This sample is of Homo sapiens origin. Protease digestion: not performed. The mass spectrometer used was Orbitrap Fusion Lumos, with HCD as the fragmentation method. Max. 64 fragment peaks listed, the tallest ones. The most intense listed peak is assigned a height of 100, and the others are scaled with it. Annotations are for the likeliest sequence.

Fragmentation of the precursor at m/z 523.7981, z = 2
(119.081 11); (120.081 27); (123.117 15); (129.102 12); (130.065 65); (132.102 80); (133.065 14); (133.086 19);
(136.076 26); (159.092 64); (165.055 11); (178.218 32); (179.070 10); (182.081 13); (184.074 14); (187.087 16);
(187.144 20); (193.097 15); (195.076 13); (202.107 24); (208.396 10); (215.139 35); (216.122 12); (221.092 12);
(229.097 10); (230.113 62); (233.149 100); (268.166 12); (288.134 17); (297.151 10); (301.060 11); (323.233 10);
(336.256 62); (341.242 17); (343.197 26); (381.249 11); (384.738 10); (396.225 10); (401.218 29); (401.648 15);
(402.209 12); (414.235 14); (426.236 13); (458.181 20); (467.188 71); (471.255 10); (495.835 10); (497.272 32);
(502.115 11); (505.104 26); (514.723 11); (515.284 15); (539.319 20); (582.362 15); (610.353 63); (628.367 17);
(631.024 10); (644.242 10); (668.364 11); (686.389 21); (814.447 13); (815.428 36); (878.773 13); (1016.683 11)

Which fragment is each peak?
132.102 is y1+; 233.149 is y2+; 230.113 is b2+; 343.197 is b3+; 414.235 is b4+; 515.284 is b5+; 628.367 is b6+; 814.447 is b7+; 215.139 is y2-H2O+; 401.218 is y3-H2O+; 686.389 is y6-H2O+; 396.225 is b4-H2O+; 497.272 is b5-H2O+; 610.353 is b6-H2O+; 159.092 is W immonium

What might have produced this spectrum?
1. TQLATIWTL (confidence 99%)

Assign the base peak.
For m/z 233.149, the assignment is y2+: the last 2 residues (TL), charge 1+.

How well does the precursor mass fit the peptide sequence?
Expected m/z 523.7977; deviation +0.8 ppm.

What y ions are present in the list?
y1 and y2.